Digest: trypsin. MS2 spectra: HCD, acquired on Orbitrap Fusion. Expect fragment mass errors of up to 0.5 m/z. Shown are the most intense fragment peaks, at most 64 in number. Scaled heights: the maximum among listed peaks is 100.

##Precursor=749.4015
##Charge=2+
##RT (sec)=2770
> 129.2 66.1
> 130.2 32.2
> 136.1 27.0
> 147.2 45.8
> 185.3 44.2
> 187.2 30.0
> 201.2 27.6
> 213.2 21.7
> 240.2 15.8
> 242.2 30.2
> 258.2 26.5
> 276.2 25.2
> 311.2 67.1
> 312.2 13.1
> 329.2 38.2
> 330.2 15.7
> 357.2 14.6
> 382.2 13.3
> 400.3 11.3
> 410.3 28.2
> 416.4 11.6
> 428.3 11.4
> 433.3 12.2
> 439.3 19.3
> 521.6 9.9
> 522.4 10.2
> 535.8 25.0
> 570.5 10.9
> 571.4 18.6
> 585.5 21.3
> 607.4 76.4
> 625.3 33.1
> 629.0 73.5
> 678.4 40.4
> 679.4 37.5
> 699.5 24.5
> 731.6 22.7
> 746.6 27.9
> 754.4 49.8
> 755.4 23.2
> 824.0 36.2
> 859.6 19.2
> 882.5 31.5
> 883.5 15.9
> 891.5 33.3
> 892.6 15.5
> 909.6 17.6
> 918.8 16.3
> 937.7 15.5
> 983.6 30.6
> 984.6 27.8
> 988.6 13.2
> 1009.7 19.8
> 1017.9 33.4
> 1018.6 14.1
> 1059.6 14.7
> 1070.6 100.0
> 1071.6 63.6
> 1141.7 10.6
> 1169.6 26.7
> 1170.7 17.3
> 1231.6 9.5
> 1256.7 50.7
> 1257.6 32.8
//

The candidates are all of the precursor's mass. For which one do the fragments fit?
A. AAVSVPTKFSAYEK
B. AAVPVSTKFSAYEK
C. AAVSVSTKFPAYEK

Choice C, AAVSVSTKFPAYEK.

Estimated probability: 99%
Ions assigned:
129.2	y1-H2O
136.1	immonium Y
147.2	y1
242.2	b3
258.2	y2-H2O
276.2	y2
311.2	b4-H2O
329.2	b4
400.3	a5
410.3	b5-H2O
428.3	b5
439.3	y3
535.8	y9++
585.5	y10++
607.4	y5
629.0	y11++
678.4	y12++
754.4	y6
755.4	y6 isotope
882.5	y7
883.5	y7 isotope
891.5	b9
892.6	b9 isotope
983.6	y8
988.6	b10
1059.6	b11
1070.6	y9
1071.6	y9 isotope
1169.6	y10
1170.7	y10 isotope
1256.7	y11
1257.6	y11 isotope